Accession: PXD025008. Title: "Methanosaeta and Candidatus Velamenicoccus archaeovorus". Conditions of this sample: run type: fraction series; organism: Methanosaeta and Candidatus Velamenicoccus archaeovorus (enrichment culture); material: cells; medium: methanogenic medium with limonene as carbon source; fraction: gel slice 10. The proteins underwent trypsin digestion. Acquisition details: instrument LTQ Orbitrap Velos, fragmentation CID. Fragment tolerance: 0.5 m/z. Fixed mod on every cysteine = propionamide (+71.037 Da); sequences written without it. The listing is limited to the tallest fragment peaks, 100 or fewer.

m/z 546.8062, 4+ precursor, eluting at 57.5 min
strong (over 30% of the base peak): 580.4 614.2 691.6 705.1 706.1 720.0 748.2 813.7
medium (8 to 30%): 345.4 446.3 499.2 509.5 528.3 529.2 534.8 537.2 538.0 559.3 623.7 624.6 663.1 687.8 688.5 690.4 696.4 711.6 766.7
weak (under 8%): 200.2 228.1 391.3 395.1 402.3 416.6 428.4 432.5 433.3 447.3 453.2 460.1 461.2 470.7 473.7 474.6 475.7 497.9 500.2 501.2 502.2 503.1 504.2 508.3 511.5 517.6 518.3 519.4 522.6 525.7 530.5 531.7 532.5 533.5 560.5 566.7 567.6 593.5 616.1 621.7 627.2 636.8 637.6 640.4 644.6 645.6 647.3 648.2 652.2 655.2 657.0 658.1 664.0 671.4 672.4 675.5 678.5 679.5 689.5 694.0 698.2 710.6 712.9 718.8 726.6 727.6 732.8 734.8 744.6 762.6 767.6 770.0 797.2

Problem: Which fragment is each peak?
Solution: 345.4 = y3 | 446.3 = y4 | 559.3 = y5 | 690.4 = y6 | 228.1 = b2 | 528.3 = b5 | 691.6 = b13++ | 748.2 = b14++ | 499.2 = b14+++ | 813.7 = b15++ | 580.4 = b16+++ | 720.0 = y13-H2O++ | 200.2 = a2 | 614.2 = y11++ or b17+++ | 447.3 = y4 13C | 560.5 = y5 13C

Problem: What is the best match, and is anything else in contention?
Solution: NLKGDEATKDIPVIMITGIR (99%)